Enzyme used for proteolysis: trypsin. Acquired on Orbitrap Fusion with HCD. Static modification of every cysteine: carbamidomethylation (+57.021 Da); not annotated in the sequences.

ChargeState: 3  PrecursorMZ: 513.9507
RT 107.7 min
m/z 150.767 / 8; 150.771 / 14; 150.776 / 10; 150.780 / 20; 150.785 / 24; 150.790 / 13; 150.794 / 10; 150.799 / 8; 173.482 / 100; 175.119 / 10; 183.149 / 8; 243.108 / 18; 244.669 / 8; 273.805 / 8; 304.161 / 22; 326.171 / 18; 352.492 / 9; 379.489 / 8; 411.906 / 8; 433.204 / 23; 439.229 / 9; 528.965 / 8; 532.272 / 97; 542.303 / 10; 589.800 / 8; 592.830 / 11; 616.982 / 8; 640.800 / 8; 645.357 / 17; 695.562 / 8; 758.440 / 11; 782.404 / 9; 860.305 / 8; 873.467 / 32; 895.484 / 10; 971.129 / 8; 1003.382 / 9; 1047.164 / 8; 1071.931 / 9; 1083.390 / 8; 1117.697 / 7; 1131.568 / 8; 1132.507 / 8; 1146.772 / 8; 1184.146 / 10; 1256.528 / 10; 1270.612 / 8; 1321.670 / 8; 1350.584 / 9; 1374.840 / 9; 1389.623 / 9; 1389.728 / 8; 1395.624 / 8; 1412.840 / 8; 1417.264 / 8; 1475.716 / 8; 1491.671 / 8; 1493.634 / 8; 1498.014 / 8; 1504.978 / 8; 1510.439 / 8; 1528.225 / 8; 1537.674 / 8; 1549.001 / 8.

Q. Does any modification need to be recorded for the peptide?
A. None.

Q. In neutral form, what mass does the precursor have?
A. Result 1538.830 Da; calc: (m/z − 1.00728) × 3.

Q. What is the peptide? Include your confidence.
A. GGQLTPIDLIVEER [99%]

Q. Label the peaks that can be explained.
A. 175.119 = y1, 304.161 = y2, 433.204 = y3, 532.272 = y4, 645.357 = y5, 758.440 = y6, 873.467 = y7, 542.303 = y9^2, 592.830 = y10^2, 243.108 = b3, 782.404 = b8, 895.484 = b9, 439.229 = b5-H2O, 326.171 = internal PID